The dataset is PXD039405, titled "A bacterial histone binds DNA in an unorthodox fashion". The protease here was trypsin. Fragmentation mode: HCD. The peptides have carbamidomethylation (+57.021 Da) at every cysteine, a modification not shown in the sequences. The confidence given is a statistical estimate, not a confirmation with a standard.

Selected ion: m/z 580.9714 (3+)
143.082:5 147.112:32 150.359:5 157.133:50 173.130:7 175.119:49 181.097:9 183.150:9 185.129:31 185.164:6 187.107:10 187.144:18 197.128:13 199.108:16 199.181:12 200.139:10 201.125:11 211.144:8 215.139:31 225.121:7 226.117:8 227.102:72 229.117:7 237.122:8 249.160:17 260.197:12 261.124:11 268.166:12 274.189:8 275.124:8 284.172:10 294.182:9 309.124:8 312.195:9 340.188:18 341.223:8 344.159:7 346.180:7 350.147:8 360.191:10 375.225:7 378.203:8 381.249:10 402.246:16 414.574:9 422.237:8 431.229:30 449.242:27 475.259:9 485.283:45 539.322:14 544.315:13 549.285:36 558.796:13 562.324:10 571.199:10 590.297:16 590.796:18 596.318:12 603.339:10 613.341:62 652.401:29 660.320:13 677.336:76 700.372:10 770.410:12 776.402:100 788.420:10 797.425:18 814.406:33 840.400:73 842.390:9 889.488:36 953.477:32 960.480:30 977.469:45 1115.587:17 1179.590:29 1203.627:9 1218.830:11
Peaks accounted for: 175.12 is y1+, 274.19 is y2+, 402.25 is y3+, 549.29 is y4+, 677.34 is y5+, 840.40 is y6+, 953.48 is y7+, 1179.59 is y9+, 590.30 is y9++, 814.41 is y13++, 185.13 is b2+, 562.32 is b5+, 788.42 is b7+, 485.28 is y4-CH4SO+, 613.34 is y5-CH4SO+, 660.32 is y5-NH3+, 776.40 is y6-CH4SO+, 889.49 is y7-CH4SO+, 1115.59 is y9-CH4SO+, 381.25 is b4-H2O+, 544.32 is b5-H2O+, 770.41 is b7-H2O+, 157.13 is a2+, 340.19 is PEI internal, 360.19 is ITY-H2O internal, 378.20 is ITY internal, 449.24 is AITY internal, 475.26 is ITYP internal, 590.80 is y9++ isotope
Candidate: LAITYPEIYQM[Oxidation]QVR (confidence 0.99)
Modified residues: oxidation on M11; Formula: C79H125N19O23S; Theoretical neutral mass: 1739.8916 Da; Precursor mass error: +0.4 ppm; Bond coverage: 10 of 13; Taxon: Bdellovibrio bacteriovorus; Observed mass: 1739.892 Da; Residues the ladder does not order: I3-Y5, P6-E7